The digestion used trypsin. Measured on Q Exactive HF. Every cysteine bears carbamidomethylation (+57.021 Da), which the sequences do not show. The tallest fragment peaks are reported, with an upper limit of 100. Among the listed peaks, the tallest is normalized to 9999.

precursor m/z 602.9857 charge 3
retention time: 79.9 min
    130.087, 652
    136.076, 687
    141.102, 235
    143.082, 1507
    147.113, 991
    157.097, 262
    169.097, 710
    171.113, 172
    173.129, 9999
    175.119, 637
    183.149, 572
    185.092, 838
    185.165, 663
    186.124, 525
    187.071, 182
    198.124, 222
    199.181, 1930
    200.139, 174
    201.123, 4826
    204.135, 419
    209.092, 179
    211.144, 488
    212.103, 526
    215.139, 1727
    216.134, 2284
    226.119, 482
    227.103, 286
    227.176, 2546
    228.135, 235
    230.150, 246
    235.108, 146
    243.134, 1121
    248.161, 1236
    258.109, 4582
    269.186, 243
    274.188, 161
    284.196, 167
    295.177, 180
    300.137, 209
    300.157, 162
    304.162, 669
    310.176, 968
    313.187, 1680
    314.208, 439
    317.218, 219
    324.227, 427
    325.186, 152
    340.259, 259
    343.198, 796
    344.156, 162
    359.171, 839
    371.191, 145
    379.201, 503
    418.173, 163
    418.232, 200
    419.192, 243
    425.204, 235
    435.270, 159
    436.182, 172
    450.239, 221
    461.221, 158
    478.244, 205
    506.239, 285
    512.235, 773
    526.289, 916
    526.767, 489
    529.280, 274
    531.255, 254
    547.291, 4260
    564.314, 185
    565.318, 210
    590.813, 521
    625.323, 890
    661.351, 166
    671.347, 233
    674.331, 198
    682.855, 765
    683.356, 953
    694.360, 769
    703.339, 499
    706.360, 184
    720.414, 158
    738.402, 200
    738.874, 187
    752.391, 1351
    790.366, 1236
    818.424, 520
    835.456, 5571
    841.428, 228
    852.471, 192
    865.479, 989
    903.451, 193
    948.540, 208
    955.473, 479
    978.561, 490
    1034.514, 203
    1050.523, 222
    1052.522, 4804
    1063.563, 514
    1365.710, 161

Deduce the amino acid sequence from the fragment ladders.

In neutral form, the 3+ precursor at m/z 602.9857 has a mass of 1805.935 Da.

y fragments, read from the C-terminus, starting with one water and one proton (19.018):
y1 147.113: +128.095 = K
y2 248.161: +101.048 = T
y3 379.201: +131.040 = M
y4 450.239: +71.038 = A
y5 547.291: +97.052 = P
y6 694.360: +147.069 = F
y7 841.428: +147.068 = F
y8 955.473: +114.045 = N
y9 1052.522: +97.049 = P
From the final y ion to the full peptide (MH+): 754.42 = a gap (residues unknown)

With a proton (1.007) as the starting point, the b ladder from the N-terminus reads:
b2 201.123: +200.116 = a gap, perhaps L/I + S, or T + V
b3 314.208: +113.085 = L/I

Across the two ladders, b 314.208 to the complement of y 1052.522: 441.22 = a gap (residues unknown)

Result: <200.116>L<441.22>PNFFPAMTK, incomplete where a mass is shown. I and L are not distinguished.

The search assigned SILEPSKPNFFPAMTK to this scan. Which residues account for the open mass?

200.116 = SI (calculated 200.116)
441.22 = EPSK (calculated 441.222)
Whole peptide: calculated 1805.939 Da, measured 1805.935.

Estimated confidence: 99%
Ion assignments: 130.09 y1-NH3; 141.10 PA-CO internal; 147.11 y1; 157.10 PS-CO internal; 169.10 PA internal; 173.13 a2; 185.09 PS internal; 198.12 SK-H2O internal; 199.18 IL-CO internal; 201.12 b2; 209.09 EP-H2O internal; 212.10 PN internal; 215.14 LE-CO internal; 216.13 SK internal; 227.10 EP internal; 227.18 IL internal; 230.15 y2-H2O; 243.13 LE internal; 248.16 y2; 295.18 PSK-H2O internal; 300.14 PAM internal; 313.19 PSK internal; 314.21 b3; 359.17 PNF internal; 379.20 y3; 418.23 b8-NH3²⁺; 450.24 y4; 478.24 y8²⁺; 506.24 PNFF internal; 526.77 y9²⁺; 529.28 y5-H2O; 547.29 y5; 590.81 y10²⁺; 625.32 y11-H2O²⁺; 671.35 PSKPNF internal; 674.33 PNFFPA internal; 682.86 y12²⁺; 683.36 y12²⁺ iso1; 694.36 y6; 706.36 b13-NH3²⁺; 738.40 b7-NH3; 835.46 b8-NH3; 841.43 y7; 955.47 y8; 1034.51 y9-H2O; 1052.52 y9